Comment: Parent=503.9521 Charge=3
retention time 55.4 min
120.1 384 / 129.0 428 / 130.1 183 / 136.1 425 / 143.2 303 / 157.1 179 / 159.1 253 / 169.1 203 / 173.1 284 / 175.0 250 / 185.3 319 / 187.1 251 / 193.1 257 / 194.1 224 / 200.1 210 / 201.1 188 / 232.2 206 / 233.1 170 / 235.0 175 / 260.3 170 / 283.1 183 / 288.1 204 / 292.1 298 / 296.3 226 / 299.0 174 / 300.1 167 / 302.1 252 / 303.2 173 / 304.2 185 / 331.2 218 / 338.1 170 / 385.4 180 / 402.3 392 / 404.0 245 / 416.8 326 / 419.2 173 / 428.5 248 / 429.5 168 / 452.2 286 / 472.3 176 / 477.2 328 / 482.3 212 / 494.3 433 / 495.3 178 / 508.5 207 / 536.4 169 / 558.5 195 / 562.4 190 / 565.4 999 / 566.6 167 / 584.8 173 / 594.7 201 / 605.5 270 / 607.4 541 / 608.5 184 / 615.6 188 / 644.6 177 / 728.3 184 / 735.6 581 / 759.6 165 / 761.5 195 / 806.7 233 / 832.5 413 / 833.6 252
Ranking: {"LGEHVAPAGLYAAIK": 0.99}
Chemical formula: C70H112N18O19
Monoisotopic mass: 1508.8351 Da
Precursor error: -0.4 ppm
Share of listed intensity explained: 33%
Bond coverage: 8 of 14
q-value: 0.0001
Protein's organism: Methylorubrum extorquens
Order taken from the database: L1-V5, I14-K15
Matched peaks:
immonium Y	136.1
a2	143.2
y2	260.3
y4-NH3	385.4
y4	402.3
y8^2+	404.0
b9^2+	416.8
b5	536.4
y5	565.4
y5 13C	566.6
b6	607.4
b6 13C	608.5
y7	735.6
b9	832.5
b9 13C	833.6

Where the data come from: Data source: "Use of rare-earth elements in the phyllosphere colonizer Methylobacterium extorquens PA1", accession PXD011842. Sample from Methylorubrum extorquens PA1. Sample details: strain: PA1; material: bacterial cells. Protease for the digest: trypsin. The fragmentation method was HCD, and the measurements were made on Orbitrap Fusion. Low-resolution MS/MS; allow 0.5 m/z on fragment masses.